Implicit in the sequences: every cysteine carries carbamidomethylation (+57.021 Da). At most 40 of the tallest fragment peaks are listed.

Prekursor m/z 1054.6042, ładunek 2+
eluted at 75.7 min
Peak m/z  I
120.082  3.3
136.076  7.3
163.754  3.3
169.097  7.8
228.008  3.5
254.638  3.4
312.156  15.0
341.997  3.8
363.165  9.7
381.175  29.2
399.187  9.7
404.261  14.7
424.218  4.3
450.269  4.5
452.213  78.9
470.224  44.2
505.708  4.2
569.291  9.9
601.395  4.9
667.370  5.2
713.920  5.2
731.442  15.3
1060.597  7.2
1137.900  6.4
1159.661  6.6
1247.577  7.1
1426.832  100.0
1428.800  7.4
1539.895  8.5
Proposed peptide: (-17.03)-QVTSAVLPAVVTLDVVETRK
ID confidence: fairly confident
Share of listed intensity explained: 82% | Backbone bonds with an ion: 9 of 19 | Protein match: Do family serine endopeptidase (FUT82_02860, A0A0B7GXS8) | Position in protein: 66-85 | Measured neutral mass: 2107.194 Da | Residues the ladder does not order: Q1-T3, P8-V10, T12-D14, V15-E17, T18-K20
Assigned peaks:
169.097 int PA
312.156 b3
381.175 b4-H2O
399.187 b4
404.261 y3
452.213 b5-H2O
470.224 b5
569.291 b6
713.920 y13^2
731.442 y6
1060.597 y9
1159.661 y10
1426.832 y13
1539.895 y14

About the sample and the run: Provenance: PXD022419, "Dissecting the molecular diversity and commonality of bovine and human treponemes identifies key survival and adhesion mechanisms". Sample details: material: cell pellet. The digest was prepared with trypsin. Acquisition was done on Q Exactive.